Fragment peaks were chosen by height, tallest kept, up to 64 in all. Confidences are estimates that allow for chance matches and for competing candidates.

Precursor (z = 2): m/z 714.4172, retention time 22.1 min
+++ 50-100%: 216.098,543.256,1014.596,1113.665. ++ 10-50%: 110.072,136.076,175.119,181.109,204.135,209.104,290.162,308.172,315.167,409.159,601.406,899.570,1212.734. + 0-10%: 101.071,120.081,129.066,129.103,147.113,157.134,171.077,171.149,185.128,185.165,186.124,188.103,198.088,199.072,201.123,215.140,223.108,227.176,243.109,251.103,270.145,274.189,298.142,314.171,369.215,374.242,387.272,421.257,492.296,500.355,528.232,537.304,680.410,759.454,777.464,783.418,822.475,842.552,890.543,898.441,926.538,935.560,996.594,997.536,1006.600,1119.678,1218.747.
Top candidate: TNVVDGQLTIIVR
Confidence: very high
Modifications: none; Monoisotopic mass: 1426.8144 Da; Cleavages seen: 10 of 12
Assigned peaks:
175.119: y1
274.189: y2
387.272: y3
500.355: y4
601.406: y5
842.552: y7
899.570: y8
1014.596: y9
1113.665: y10
1212.734: y11
216.098: b2
315.167: b3
996.594: y9-H2O
198.088: b2-H2O
199.072: b2-NH3
298.142: b3-NH3
188.103: a2
215.140: int(LT)
227.176: int(II)
314.171: int(VVD)
101.071: immonium Q
Further peaks fit a co-eluting peptide: HAVIALTAIYGIGK (2+, m/z 713.92): y1 147.113, y2 204.135, b2 209.104, b3 308.172, y4 374.242, b4 421.257, b5 492.296, y5 537.304, b8 777.464, y8 822.475, b9 890.543, y9 935.560, y10 1006.600, y11 1119.678, y12 1218.747

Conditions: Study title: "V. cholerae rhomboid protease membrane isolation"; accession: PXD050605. Organism of origin: Vibrio cholerae O1 biovar El Tor str. N16961. Membrane fractions of Vibrio cholerae wild type, a glpG deletion mutant and an rssP insertion mutant were compared by label-free proteomics. The aim was to find proteins that need the rhomboid proteases GlpG or RssP for membrane localization. Experimental condition: strain: N16961; material: membrane fraction; fraction: gel band 10. Cleavage enzyme: trypsin. Instrument: Orbitrap Fusion Lumos.